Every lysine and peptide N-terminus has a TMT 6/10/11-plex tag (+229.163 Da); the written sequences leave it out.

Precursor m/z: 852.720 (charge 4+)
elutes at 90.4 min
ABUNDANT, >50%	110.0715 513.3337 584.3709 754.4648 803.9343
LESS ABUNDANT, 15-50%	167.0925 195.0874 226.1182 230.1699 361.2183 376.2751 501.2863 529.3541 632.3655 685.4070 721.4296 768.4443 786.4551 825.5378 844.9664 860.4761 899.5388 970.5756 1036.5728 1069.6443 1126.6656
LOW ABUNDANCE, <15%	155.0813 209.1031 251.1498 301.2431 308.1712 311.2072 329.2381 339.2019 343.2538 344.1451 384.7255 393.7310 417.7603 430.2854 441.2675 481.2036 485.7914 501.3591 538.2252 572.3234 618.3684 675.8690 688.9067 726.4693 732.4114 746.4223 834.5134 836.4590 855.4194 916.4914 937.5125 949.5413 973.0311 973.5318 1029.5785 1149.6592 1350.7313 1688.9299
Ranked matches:
- VGDALTLAVGHLDDLPGALSNLSDLHAHK	99%
Mods: only the fixed ones
Calculated monoisotopic mass: 3406.8614 Da
Cleavages seen: 25 of 28
Neutral mass: 3406.851 Da
Order not shown by the fragments: G2-D3, P16-G17, S20-N21
Interpreted peaks: immonium H = 110.0715; y(2) = 513.3337; y(3) = 584.3709; b(14)++ = 803.9343; y(1) = 376.2751; y(14)++ = 844.9664; b(8) = 970.5756; cleaved tag = 230.1699; b(10) = 1126.6656; b(6) = 786.4551; y(4) = 721.4296; b(9) = 1069.6443; b(3) = 501.2863; b(15)++ = 860.4761; b(7) = 899.5388; PGA internal = 226.1182; b(11)++ = 632.3655; y(7) = 1036.5728; b(5) = 685.4070; b(6)-H2O = 768.4443; y(4)++ = 361.2183; GH internal = 195.0874; GH-CO internal = 167.0925; y(5) = 834.5134; b(4) = 572.3234; b(13)++ = 746.4223; HL internal = 251.1498; y(10) = 1350.7313; HLDD internal = 481.2036; LDD internal = 344.1451; y(6) = 949.5413; b(1) = 329.2381; y(5)++ = 417.7603; b(18)++ isotope = 973.5318; y(10)++ = 675.8690; y(14) = 1688.9299; LPGA internal = 339.2019; b(19)++ = 1029.5785; PG internal = 155.0813; b(12)++ = 688.9067; y(8) = 1149.6592; b(18)++ = 973.0311; a(1) = 301.2431; y(11)++ = 732.4114; GHL internal = 308.1712; b(17)++ = 937.5125; HA internal = 209.1031; y(14)-NH3++ = 836.4590

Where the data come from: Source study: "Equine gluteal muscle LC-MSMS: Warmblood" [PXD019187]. organism=Equus caballus. Sample details: strain: Warmblood; material: gluteus medius muscle; mixed groups: myofibrillar myopathy and control horses in one TMT10 set; extract: RIPA buffer protein extract, tryptic peptides. The digesting enzyme was trypsin. Source instrument: Q Exactive HF.